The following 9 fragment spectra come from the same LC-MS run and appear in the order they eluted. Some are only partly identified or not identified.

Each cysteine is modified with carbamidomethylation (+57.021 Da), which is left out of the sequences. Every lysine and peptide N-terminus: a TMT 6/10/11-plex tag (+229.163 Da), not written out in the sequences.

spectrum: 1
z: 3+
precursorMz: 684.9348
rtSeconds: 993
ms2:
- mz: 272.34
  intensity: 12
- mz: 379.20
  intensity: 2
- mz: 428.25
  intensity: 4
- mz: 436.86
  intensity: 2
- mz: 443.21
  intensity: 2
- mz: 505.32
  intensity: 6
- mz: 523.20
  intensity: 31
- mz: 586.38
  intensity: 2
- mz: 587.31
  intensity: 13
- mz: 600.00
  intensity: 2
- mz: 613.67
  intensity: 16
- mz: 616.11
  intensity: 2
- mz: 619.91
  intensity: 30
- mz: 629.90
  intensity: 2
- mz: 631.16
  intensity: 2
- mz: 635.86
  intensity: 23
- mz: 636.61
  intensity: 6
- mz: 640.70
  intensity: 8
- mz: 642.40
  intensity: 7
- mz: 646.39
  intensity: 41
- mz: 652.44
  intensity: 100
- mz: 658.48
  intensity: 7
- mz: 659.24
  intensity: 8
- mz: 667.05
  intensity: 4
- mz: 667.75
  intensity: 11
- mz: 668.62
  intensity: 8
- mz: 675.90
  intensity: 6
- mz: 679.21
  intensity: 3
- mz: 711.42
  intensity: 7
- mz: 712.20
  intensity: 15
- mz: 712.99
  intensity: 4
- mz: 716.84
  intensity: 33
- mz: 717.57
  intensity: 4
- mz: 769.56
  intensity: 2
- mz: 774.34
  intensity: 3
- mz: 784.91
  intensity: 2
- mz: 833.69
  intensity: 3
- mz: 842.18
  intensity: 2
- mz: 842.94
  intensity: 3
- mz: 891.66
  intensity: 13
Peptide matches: {"HSS(ph)PHQS(ph)EDEEEPR": 0.75, "HS(ph)SPHQS(ph)EDEEEPR": 0.25}
Localization is not certain.
Neutral mass: 2051.783 Da
Marked peaks, taking the likeliest candidate:
y2: 272.34
b5-H3PO4²⁺: 379.20
b5²⁺: 428.25
b3-H3PO4: 523.20
y9²⁺: 600.00
b8²⁺: 640.70
p-H3PO4³⁺: 652.44
y11-H3PO4²⁺: 667.75
y11²⁺: 716.84
y6: 774.34
b12-H3PO4²⁺: 842.18
b12²⁺: 891.66

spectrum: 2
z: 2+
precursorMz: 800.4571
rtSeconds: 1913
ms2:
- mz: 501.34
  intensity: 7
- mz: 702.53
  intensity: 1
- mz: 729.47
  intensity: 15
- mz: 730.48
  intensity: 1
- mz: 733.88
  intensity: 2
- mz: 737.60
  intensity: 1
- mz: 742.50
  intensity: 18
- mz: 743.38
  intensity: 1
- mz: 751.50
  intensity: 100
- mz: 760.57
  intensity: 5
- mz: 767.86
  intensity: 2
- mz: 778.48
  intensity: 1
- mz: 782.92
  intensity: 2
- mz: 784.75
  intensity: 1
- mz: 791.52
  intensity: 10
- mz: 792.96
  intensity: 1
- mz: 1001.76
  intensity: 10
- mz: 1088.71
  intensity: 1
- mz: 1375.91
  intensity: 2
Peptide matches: {"T(ph)TSPNKGK": 0.40, "TTS(ph)PNKGK": 0.25, "TT(ph)SPNKGK": 0.25}
Localization is not certain.
Neutral mass: 1598.900 Da
Marked peaks, taking the likeliest candidate:
b3-H3PO4: 501.34
p-H3PO4²⁺: 751.50
p-H2O²⁺: 791.52
y5: 1001.76

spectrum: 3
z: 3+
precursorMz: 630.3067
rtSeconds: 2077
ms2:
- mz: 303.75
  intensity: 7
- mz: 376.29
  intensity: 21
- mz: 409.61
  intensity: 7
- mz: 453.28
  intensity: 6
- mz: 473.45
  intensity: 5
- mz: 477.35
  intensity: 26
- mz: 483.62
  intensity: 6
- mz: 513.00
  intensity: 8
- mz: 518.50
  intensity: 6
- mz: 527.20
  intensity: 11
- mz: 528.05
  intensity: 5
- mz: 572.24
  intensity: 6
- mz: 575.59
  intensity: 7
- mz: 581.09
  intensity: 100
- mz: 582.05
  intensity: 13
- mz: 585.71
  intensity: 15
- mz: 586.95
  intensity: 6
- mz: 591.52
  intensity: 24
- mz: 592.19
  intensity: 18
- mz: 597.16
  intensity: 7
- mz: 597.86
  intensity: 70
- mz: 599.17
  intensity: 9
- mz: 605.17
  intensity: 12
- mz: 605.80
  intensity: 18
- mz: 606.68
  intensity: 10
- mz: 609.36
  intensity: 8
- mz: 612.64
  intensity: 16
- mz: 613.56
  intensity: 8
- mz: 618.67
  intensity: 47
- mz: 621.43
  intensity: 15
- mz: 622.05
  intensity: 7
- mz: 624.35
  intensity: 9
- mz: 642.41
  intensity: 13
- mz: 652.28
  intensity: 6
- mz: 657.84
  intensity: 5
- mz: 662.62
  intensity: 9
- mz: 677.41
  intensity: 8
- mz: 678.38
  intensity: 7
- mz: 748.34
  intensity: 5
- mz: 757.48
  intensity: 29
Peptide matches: {"AQSGS(ph)PESSSGQTK": 0.60, "AQSGSPES(ph)SSGQTK": 0.15, "AQS(ph)GSPESSSGQTK": 0.10, "AQSGSPESS(ph)SGQTK": 0.10}
Localization is not certain.
Neutral mass: 1887.898 Da
Marked peaks, taking the likeliest candidate:
y1: 376.29
y2: 477.35
b8²⁺ or y8²⁺: 527.20
y9²⁺: 575.59
p-H3PO4³⁺: 597.86
y3 or b10-H2O²⁺: 605.17
p-H2O³⁺: 624.35
b5-H3PO4: 642.41
b12-H3PO4²⁺: 657.84
y4: 662.62
b13²⁺: 757.48

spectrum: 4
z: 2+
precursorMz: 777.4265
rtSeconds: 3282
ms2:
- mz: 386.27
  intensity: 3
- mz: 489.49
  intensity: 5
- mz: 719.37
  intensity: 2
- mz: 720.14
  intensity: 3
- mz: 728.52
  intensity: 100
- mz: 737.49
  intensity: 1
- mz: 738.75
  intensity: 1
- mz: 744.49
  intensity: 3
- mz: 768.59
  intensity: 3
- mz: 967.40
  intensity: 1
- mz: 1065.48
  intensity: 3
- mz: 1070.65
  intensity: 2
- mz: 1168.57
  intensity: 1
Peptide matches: {"RPS(ph)VNSDLK": 0.45, "RPSVNS(ph)DLK": 0.40, "RPHMS(ph)FLK": 0.05}
Neutral mass: 1552.838 Da
Marked peaks, taking the likeliest candidate:
b1: 386.27
y2: 489.49
p-H3PO4²⁺: 728.52
p-H2O²⁺: 768.59
b7-H3PO4: 967.40
b7: 1065.48
y8-H3PO4: 1070.65
y8: 1168.57

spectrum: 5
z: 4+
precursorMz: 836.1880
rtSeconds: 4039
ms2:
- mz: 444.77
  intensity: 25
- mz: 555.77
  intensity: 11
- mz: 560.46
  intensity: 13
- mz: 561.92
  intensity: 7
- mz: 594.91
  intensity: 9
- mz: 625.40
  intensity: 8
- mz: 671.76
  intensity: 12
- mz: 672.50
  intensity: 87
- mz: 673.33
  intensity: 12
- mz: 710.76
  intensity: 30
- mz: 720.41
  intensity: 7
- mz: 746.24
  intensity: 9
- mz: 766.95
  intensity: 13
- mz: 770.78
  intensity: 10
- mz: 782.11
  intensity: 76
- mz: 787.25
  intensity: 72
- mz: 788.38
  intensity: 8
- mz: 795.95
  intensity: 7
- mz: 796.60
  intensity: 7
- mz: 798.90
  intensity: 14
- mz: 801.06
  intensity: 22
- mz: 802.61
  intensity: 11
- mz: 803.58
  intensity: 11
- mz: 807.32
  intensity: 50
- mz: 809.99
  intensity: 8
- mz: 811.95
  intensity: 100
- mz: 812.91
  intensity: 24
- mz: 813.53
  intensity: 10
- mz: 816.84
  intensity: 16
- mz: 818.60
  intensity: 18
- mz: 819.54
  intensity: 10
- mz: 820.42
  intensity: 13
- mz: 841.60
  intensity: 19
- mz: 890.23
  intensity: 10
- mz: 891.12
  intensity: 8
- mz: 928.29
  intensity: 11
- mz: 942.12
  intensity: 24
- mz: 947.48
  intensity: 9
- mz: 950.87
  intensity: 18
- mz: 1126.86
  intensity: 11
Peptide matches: {"KEGDGSATTDAAPATS(ph)PKAEEPSK": 0.80, "KEGDGSATTDAAPAT(ph)SPKAEEPSK": 0.10}
Localization is not certain.
Neutral mass: 3340.723 Da
Marked peaks, taking the likeliest candidate:
b4²⁺: 444.77
y3: 560.46
y8²⁺: 672.50
b12²⁺: 782.11
p-H3PO4⁴⁺: 811.95
y5 or b18³⁺: 818.60
y12-H3PO4²⁺: 841.60

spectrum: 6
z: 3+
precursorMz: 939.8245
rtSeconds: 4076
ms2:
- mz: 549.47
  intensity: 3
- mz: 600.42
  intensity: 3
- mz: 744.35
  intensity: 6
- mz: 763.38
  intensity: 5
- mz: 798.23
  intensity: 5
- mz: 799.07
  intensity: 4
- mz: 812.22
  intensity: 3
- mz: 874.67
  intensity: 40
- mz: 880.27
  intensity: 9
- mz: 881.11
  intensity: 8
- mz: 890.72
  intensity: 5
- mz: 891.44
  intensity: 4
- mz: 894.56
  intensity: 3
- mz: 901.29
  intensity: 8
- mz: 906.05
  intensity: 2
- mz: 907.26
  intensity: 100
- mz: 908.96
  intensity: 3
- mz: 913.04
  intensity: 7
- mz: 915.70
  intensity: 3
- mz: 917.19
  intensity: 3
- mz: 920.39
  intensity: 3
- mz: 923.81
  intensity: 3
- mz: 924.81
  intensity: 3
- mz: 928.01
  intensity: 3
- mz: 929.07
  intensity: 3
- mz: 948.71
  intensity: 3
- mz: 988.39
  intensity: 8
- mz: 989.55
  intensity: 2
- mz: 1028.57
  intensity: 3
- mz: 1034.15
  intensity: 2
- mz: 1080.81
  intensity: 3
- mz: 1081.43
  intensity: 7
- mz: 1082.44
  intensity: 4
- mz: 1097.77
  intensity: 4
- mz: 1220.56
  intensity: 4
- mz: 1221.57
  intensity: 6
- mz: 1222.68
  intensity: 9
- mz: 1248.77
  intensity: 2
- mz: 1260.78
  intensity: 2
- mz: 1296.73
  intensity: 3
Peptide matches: {"SPGEAKS(ph)PGEAKS(ph)PAEAK": 0.75, "S(ph)PGEAKSPGEAKS(ph)PAEAK": 0.10}
Localization is not certain.
Neutral mass: 2816.452 Da
Marked peaks, taking the likeliest candidate:
b7-H3PO4²⁺: 549.47
b4: 600.42
y5: 744.35
y11²⁺: 812.22
p-H3PO4³⁺: 907.26
b13-H3PO4²⁺: 988.39
b6: 1028.57
b7-H3PO4: 1097.77
b17²⁺: 1221.57

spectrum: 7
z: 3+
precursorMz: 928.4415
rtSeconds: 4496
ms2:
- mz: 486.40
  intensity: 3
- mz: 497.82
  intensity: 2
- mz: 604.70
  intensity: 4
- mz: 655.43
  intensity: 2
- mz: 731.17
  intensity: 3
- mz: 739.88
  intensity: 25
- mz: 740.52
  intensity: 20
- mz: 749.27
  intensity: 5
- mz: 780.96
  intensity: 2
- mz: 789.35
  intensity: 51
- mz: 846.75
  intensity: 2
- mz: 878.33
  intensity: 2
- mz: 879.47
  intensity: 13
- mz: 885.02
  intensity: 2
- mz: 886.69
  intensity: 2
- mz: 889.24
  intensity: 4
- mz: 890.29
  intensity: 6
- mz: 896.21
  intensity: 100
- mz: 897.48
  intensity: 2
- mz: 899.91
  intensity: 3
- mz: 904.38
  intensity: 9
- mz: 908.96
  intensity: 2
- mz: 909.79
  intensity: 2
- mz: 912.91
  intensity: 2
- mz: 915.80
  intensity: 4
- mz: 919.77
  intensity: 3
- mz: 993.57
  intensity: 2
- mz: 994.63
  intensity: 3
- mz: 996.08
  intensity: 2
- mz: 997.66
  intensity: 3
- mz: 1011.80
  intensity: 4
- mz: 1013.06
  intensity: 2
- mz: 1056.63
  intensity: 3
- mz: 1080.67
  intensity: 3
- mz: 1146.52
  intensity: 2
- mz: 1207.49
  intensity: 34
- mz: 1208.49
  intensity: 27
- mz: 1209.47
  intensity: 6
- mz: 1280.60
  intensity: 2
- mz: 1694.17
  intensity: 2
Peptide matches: {"KSISHPES(ph)GDPPTMAEGEGYR": 0.55, "KSIS(ph)HPESGDPPTMAEGEGYR": 0.20, "KS(ph)ISHPESGDPPTMAEGEGYR": 0.15}
Localization is not certain.
Neutral mass: 2782.303 Da
Marked peaks, taking the likeliest candidate:
b10-H3PO4²⁺: 739.88
b10²⁺ or y15-H3PO4²⁺: 789.35
p-H3PO4³⁺: 896.21
b5-NH3: 994.63
b5: 1011.80
a6: 1080.67
b18-H3PO4²⁺: 1146.52
y11: 1207.49
y11+i: 1208.49

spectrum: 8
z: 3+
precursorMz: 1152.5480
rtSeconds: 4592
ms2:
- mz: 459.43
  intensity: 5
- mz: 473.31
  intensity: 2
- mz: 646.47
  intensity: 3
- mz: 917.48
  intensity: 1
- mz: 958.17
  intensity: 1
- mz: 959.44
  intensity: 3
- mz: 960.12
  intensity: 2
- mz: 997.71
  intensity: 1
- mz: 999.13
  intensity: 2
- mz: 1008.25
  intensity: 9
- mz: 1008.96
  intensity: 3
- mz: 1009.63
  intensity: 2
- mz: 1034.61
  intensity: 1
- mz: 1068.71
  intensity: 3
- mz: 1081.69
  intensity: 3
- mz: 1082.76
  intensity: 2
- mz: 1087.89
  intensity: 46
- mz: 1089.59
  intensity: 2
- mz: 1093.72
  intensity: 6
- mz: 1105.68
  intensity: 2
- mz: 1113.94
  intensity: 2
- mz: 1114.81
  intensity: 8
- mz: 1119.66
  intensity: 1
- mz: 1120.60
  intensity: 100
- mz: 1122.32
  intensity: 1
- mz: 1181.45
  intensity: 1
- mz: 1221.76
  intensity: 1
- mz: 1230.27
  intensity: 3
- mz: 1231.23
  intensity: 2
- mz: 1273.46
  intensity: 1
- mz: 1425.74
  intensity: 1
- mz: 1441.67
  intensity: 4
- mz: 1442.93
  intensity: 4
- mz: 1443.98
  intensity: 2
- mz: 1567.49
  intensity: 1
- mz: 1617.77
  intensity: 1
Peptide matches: {"QKS(ph)DAEEDGVTGS(ph)QDEEDSKPK": 0.50, "QKS(ph)DAEEDGVT(ph)GSQDEEDSKPK": 0.25, "QKSDAEEDGVTGS(ph)QDEEDS(ph)KPK": 0.05, "another sequence or form": 0.20}
Localization is not certain.
Neutral mass: 3454.622 Da
Marked peaks, taking the likeliest candidate:
y4²⁺: 459.43
y14-H3PO4²⁺: 959.44
y14-H2O²⁺: 999.13
y14²⁺: 1008.25
b5: 1068.71
y18²⁺: 1230.27
b8: 1441.67
b20-H3PO4²⁺: 1442.93

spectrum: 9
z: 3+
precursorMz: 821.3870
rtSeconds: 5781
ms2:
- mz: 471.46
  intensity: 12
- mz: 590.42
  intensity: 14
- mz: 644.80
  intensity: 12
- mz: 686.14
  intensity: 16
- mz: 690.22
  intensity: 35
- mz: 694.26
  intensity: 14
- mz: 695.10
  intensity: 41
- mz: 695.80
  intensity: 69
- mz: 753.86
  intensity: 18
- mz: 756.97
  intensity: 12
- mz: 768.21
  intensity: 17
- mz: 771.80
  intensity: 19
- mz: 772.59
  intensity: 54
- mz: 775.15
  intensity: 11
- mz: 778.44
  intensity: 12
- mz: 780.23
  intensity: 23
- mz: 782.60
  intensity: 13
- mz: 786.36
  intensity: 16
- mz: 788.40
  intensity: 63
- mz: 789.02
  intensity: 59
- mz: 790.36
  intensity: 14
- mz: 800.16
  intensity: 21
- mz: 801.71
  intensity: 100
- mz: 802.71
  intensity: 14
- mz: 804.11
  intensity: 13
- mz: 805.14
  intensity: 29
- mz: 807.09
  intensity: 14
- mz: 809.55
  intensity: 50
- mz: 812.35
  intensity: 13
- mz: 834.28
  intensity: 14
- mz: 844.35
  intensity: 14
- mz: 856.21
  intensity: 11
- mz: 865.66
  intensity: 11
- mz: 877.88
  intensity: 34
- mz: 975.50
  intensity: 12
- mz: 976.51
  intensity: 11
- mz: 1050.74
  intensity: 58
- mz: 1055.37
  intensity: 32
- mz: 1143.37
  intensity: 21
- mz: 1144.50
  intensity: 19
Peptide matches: {"KPASVS(ph)PTT(ph)PTSPTEGEAS": 0.25, "KPAS(ph)VS(ph)PTTPTSPTEGEAS": 0.20, "KPASVS(ph)PT(ph)TPTSPTEGEAS": 0.15, "KPASVS(ph)PTTPTS(ph)PTEGEAS": 0.10, "another sequence or form": 0.30}
Localization is not certain.
Neutral mass: 2461.139 Da
Marked peaks, taking the likeliest candidate:
b5²⁺: 471.46
y7: 690.22
b9-H3PO4²⁺: 695.80
p-H3PO4³⁺: 788.40
y10: 975.50
b15²⁺: 1050.74

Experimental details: The sample is from Mus musculus. The study asks how striatal RasGRP1 contributes to L-DOPA-induced dyskinesia in a 6-hydroxydopamine lesioned mouse model of Parkinson disease. Striatum from wild type and RasGRP1 knockout mice treated with L-DOPA was analysed by TMT-labelled phosphoproteomics, with both genotypes multiplexed in each plex. Experimental condition: material: striatum; treatment: L-DOPA; extract: phosphopeptide enrichment (Fe-NTA). Proteins were cut into peptides with trypsin. Fragmentation: CID; instrument: Orbitrap Fusion. Fragment m/z values are accurate only to about 0.5.